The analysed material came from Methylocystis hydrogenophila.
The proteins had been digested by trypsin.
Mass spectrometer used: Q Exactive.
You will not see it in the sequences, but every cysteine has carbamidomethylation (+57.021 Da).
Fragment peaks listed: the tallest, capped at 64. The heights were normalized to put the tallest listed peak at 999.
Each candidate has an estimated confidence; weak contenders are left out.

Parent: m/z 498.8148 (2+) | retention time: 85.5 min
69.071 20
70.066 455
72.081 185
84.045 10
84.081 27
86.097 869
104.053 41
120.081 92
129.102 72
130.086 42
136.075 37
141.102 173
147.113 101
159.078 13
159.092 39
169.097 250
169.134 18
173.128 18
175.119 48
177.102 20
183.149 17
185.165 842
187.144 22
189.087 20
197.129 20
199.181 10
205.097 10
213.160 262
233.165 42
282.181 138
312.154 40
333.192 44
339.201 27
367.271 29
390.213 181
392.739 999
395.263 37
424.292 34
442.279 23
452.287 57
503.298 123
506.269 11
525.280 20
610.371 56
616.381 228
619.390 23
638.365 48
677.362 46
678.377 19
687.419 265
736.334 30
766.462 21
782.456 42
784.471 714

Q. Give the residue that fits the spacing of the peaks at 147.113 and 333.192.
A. Delta = 186.079; match: tryptophan (W) (residue mass 186.079).

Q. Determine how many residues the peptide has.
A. 9 residues long.

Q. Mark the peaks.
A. y1+ +K = 147.113 | y2+ +W = 333.192 | y3+ +G = 390.213 | y4+ +L = 503.298 | y5+ +L = 616.381 | y6+ +A = 687.419 | y7+ +P = 784.471 | y7++ = 392.739 | b2+ +IV = 213.160 | y1-H2O+ = 129.102 | y1-NH3+ = 130.086 | a2+ = 185.165 | int. PA-CO = 141.102 | int. PA = 169.097 | int. VP-CO = 169.134 | int. VP = 197.129 | int. PAL = 282.181 | int. PALL = 395.263 | int. PALLG = 452.287 | int. PALLGW = 638.365 | immonium P = 70.066 | immonium V = 72.081 | immonium K-NH3 = 84.081 | immonium L/I = 86.097 | immonium W = 159.092

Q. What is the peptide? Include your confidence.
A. IVPALLGWK (0.99)